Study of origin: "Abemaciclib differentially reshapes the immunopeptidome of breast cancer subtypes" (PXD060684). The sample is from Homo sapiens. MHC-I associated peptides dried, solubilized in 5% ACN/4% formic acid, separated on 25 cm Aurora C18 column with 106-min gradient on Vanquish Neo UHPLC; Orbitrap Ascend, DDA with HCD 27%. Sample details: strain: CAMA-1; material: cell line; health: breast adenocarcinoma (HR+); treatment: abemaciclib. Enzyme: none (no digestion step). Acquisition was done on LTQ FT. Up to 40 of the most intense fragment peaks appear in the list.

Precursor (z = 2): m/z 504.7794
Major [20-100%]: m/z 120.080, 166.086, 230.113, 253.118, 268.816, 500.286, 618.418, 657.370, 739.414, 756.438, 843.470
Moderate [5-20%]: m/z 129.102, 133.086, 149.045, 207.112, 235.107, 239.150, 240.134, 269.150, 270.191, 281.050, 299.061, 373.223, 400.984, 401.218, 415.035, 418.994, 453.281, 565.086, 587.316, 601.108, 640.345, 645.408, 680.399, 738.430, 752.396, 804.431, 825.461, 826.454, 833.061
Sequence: KQPVGFVSF 0.99
Elemental formula: C49H73N11O12; Monoisotopic mass: 1007.5440 Da; Mass error: +0.2 ppm; Species: Homo sapiens; Measured neutral mass: 1007.544 Da
Ions assigned: y_1+ (166.086), y_2+ (253.118), y_7+ (752.396), b_4+ (453.281), b_6+ (657.370), b_7+ (756.438), b_8+ (843.470), y_2-H2O+ (235.107), b_2-H2O+ (239.150), b_2-NH3+ (240.134), b_6-NH3+ (640.345), b_7-H2O+ (738.430), b_7-NH3+ (739.414), b_8-H2O+ (825.461), internal PVGF (401.218), internal PVGFV (500.286), internal PVGFVS (587.316), immonium F (120.080)